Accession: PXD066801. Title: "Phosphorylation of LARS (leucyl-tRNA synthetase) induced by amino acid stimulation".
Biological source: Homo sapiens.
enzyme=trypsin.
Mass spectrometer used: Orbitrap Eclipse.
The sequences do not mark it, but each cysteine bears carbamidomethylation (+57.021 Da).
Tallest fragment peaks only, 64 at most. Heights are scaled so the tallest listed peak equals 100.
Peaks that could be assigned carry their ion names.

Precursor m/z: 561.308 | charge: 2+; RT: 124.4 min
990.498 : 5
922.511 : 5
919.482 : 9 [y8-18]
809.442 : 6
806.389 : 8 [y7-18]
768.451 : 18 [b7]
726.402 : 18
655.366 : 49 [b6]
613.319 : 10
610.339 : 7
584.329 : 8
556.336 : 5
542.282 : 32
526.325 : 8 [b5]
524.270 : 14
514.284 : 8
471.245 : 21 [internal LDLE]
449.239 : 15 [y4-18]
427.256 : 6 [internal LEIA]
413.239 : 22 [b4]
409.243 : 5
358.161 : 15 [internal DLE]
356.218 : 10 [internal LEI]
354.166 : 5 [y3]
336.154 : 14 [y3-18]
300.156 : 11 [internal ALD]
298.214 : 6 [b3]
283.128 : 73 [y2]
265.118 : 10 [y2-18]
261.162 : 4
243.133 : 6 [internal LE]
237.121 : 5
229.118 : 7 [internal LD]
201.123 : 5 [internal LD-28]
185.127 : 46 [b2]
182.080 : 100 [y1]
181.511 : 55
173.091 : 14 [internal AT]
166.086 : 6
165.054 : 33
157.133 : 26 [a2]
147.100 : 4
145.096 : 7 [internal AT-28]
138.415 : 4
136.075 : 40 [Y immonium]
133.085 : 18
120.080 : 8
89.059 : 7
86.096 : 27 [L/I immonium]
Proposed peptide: LALDLEIATY
Confidence: 75%
Other candidates: LALDIEIATY (confidence 25%)
Mass alone cannot separate the I and L versions.
Neutral mass: 1120.601 Da